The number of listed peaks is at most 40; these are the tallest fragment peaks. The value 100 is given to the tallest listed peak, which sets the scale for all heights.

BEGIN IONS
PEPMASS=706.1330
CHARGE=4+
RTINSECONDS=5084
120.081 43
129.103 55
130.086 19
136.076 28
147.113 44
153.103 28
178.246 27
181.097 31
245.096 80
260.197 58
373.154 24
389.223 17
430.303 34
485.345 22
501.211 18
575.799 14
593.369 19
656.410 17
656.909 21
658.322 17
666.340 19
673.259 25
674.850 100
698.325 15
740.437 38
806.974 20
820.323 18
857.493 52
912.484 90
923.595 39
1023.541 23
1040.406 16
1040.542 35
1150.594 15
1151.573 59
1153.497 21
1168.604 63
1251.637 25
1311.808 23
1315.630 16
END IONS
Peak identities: 120.081 [Imm-F] | 129.103 [y1-18] | 130.086 [y1-17] | 136.076 [Imm-Y] | 147.113 [y1] | 485.345 [y4] | 656.410 [y11^2] | 656.909 [y11^2 13C] | 806.974 [y14^2] | 857.493 [y15^2] | 923.595 [y8] | 1311.808 [y11]
Proposed sequence: QMTVSTFAEITATEPYKPLVEPLKK - 90%
Molecular formula: C129H209N29O39S | Mass error: +1.6 ppm | Explained intensity: 29% | Cleavages seen: 6 of 24 | Protein match: Large ribosomal subunit protein uL2 (rplB, Q2RFQ0) | Protein positions: 15-39 | Observed mass: 2820.503 Da

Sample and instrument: This sample is of Moorella thermoacetica ATCC 39073 origin. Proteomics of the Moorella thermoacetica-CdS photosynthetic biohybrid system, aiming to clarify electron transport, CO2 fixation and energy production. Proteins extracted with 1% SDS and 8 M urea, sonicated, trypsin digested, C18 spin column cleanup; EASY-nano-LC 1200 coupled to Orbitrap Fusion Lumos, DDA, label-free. Sample details: strain: ATCC 39073. Cleavage enzyme: trypsin. Spectra from Orbitrap Fusion Lumos, fragmentation method HCD.